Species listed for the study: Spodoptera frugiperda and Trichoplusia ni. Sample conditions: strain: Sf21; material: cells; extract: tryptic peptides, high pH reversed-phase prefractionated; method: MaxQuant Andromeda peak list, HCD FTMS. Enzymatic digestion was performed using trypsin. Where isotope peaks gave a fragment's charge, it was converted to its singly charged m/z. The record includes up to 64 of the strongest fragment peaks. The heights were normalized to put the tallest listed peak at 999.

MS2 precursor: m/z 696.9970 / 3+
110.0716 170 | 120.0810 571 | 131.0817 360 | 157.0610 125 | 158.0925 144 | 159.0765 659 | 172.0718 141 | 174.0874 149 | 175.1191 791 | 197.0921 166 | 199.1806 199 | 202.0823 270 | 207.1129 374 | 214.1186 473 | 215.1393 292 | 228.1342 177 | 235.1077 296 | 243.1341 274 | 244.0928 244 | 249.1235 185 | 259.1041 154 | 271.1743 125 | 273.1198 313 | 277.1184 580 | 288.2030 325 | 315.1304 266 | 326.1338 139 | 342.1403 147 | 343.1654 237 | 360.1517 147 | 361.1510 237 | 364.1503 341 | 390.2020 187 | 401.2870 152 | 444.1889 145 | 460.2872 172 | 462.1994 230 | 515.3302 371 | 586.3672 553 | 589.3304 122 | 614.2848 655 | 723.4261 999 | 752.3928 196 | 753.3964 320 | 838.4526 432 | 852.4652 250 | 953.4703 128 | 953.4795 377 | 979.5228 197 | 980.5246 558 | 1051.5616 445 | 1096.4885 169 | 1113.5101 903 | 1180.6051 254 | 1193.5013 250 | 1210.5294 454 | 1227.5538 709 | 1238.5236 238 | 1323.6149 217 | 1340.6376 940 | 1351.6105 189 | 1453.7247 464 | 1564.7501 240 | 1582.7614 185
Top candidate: TGNSFELLNC[+57.0215]DDHANILR 0.99
PTMs: carbamidomethylation on C10; Calculated monoisotopic mass: 2087.9695 Da; Matched intensity: 72%; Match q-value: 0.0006; Precursor neutral mass: 2087.969 Da; Residues whose order the peaks leave open: T1-G2
Fragment ions: immonium H = 110.07, immonium F = 120.08, a2 = 131.08, y1-NH3 = 158.09, b2 = 159.08, int. GN = 172.07, int. NS-CO = 174.09, y1 = 175.12, int. NS = 202.08, int. SF-CO = 207.11, int. EL-CO = 215.14, int. LN = 228.13, int. SF = 235.11, int. EL = 243.13, int. FE-CO = 249.12, int. GNS = 259.10, y2-NH3 = 271.17, b3 = 273.12, int. FE = 277.12, y2 = 288.20, b4-H2O = 342.14, b4 = 360.15, int. SFE = 364.15, int. FEL = 390.20, y3 = 401.29, y4 = 515.33, y5 = 586.37, y10++ = 614.28, y6 = 723.43, y7 = 838.45, y8 = 953.48, y9-NH3 = 1096.49, y9 = 1113.51, y10-NH3 = 1210.53, y10 = 1227.55, y11-NH3 = 1323.61, y11 = 1340.64, y12 = 1453.72, y13-H2O = 1564.75, y13 = 1582.76